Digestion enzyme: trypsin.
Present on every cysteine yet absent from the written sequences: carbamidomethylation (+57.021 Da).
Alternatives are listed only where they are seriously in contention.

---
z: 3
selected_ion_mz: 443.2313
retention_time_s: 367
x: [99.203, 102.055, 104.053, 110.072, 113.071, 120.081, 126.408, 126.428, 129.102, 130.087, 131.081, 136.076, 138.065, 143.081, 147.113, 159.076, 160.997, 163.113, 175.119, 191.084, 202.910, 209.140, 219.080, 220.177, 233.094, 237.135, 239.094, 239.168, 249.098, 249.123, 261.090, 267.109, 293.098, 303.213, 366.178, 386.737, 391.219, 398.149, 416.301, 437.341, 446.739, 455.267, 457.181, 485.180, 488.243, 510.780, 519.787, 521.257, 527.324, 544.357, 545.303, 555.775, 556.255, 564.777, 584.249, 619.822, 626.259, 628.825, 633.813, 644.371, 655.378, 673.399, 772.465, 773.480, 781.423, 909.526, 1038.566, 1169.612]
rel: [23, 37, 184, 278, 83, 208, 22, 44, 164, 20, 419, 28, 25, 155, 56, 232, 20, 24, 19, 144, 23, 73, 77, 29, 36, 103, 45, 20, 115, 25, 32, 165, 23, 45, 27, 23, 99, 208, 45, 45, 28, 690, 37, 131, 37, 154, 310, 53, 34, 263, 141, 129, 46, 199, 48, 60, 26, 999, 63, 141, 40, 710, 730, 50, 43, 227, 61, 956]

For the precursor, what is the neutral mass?
1326.672 Da, i.e. (m/z − 1.00728) × 3.

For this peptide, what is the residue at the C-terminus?
K (lysine).

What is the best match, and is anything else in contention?
ASMEHVEQIRK (0.99)

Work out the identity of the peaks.
| m/z | ion |
|---|---|
| 102.055 | imm. E |
| 104.053 | imm. M |
| 110.072 | imm. H |
| 129.102 | y1-H2O |
| 130.087 | y1-NH3 |
| 131.081 | a2 |
| 147.113 | y1 |
| 159.076 | b2 |
| 191.084 | SM-CO internal |
| 209.140 | HV-CO internal |
| 219.080 | SM internal |
| 233.094 | ME-CO internal |
| 237.135 | HV internal |
| 249.098 | EH-H2O internal |
| 261.090 | ME internal |
| 267.109 | EH internal |
| 303.213 | y2 |
| 366.178 | EHV internal |
| 386.737 | y6 2+ |
| 398.149 | MEH internal |
| 416.301 | y3 |
| 455.267 | y7 2+ |
| 485.180 | SMEH internal |
| 510.780 | y8-H2O 2+ |
| 519.787 | y8 2+ |
| 527.324 | y4-NH3 |
| 544.357 | y4 |
| 619.822 | y10-H2O 2+ |
| 628.825 | y10 2+ |
| 673.399 | y5 |
| 772.465 | y6 |
| 909.526 | y7 |
| 1038.566 | y8 |
| 1169.612 | y9 |

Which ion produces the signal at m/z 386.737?
m/z 386.737: y6 2+, the last 6 residues (VEQIRK), charge 2+.

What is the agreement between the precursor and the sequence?
The mass error is +0.5 ppm, as the calculated m/z is 443.2311.